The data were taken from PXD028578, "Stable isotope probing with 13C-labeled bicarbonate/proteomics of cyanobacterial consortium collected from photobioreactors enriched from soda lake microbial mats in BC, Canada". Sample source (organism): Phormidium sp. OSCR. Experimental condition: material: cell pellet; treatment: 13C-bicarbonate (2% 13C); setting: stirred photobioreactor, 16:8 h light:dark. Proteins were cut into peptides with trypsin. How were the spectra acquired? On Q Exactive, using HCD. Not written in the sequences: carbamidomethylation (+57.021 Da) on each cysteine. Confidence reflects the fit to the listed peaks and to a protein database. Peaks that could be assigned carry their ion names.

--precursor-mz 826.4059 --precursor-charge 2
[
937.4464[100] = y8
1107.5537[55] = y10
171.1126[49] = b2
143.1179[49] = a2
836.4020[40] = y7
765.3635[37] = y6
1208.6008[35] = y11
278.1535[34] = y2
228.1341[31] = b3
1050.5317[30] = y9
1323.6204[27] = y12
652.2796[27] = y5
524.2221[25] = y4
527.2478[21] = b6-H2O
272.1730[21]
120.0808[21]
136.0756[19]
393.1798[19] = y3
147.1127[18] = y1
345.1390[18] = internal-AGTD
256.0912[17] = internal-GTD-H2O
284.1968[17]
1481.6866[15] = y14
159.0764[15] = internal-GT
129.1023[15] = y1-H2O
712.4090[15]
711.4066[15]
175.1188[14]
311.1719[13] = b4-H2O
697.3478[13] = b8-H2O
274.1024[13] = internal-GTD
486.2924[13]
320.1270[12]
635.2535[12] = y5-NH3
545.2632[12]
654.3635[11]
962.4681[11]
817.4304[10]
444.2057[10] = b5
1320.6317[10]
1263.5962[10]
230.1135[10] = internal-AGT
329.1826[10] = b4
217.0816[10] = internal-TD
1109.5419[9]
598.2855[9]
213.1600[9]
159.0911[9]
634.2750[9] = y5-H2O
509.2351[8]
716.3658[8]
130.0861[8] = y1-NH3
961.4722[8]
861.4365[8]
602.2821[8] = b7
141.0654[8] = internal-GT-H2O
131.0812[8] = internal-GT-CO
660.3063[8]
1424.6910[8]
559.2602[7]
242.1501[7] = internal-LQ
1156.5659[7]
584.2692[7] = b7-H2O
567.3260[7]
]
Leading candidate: VAGTDTGITALQMDMK [very high]
PTMs: none
Monoisotopic mass: 1650.7957 Da
Cleavages seen: 14 of 15
Neutral mass: 1650.797 Da
Residues whose order the peaks leave open: V1-A2